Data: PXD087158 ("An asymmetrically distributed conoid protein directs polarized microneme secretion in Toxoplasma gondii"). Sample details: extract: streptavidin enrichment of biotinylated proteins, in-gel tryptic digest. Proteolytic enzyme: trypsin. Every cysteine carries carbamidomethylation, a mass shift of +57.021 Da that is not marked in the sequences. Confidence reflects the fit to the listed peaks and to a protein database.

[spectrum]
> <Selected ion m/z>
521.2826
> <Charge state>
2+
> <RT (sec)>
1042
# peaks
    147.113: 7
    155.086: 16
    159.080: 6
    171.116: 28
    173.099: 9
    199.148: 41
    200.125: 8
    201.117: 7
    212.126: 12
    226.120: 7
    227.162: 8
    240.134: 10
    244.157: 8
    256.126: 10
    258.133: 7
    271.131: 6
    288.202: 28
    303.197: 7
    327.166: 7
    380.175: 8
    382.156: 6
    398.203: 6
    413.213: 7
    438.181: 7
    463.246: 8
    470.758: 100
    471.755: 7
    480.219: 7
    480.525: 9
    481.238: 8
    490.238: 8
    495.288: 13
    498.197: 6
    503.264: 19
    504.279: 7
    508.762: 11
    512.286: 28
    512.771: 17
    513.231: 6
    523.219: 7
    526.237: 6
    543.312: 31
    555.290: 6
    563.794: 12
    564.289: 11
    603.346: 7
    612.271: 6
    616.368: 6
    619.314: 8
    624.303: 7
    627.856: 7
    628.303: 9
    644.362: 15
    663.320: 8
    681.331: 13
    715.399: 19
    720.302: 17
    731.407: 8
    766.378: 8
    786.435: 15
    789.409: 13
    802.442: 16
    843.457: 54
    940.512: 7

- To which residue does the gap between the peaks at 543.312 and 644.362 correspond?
  Spacing 101.050 -> threonine (T), residue mass 101.048.

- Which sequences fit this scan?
  TPGAATPGLEK
ID confidence: confident

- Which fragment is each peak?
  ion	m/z
y1+	147.113
y5+	543.312
y6+	644.362
y7+	715.399
y8+	786.435
y9+	843.457
y10+	940.512
y10++	470.758
b3+	256.126
b4+	327.166
b5+	398.203
b6-H2O+	481.238
p-NH3++	512.771
int. PGA	226.120

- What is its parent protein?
  Eukaryotic translation initiation factor 2A (TGME49_204160, S8GDZ2), residues 1369 to 1379.

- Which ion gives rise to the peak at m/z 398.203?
  Peak m/z 398.203 -> b5+: the first 5 residues (TPGAA), charge 1+.

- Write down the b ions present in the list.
  b3, b4 and b5.

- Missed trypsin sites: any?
  The peptide contains none.